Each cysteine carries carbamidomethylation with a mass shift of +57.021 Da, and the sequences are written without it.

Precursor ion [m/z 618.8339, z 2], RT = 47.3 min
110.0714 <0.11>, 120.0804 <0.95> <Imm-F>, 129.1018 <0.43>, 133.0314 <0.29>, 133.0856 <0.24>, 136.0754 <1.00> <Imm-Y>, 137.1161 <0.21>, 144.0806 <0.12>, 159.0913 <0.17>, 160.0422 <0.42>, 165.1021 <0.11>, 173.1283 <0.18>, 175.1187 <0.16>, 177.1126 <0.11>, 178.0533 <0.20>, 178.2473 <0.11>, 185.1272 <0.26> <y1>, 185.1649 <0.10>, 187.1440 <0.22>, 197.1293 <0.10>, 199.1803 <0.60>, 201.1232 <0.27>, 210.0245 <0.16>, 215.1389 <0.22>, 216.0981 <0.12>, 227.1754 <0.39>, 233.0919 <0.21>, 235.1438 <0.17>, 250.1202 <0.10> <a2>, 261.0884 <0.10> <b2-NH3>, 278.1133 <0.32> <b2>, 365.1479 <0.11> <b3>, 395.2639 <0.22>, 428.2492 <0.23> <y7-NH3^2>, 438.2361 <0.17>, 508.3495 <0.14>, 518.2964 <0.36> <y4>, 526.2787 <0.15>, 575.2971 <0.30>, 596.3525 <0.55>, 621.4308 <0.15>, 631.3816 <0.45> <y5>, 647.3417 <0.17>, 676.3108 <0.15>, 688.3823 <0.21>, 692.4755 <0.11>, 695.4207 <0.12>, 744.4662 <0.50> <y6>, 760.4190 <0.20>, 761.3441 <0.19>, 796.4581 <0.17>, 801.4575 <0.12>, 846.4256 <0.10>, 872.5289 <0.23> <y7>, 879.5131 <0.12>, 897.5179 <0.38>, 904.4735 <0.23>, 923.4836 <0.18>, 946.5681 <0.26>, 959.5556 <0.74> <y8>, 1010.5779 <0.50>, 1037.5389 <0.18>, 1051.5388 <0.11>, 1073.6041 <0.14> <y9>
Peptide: YNSQLLSFVR[Label:13C(6)15N(4)]
Certainty: confident, 99%
Alternatives: none
Theoretical neutral mass: 1235.6538 Da
Share of listed intensity explained: 34%
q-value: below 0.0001
Source protein: Transferrin receptor protein 1 (TFRC, P02786)
Protein's organism: Homo sapiens
Precursor neutral mass: 1235.653 Da
Residues the ladder does not order: S7-V9

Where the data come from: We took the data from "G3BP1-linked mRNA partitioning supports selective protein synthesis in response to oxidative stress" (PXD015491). Sample: Homo sapiens. The sample: strain: PC-3; material: cells; extract: streptavidin pull-down of APEX-biotinylated proteins; silac mix: light empty-vector APEX control and heavy APEX-G3BP1. Protease for the digest: trypsin. Tandem mass spectra were obtained on Orbitrap Fusion Lumos by means of HCD fragmentation.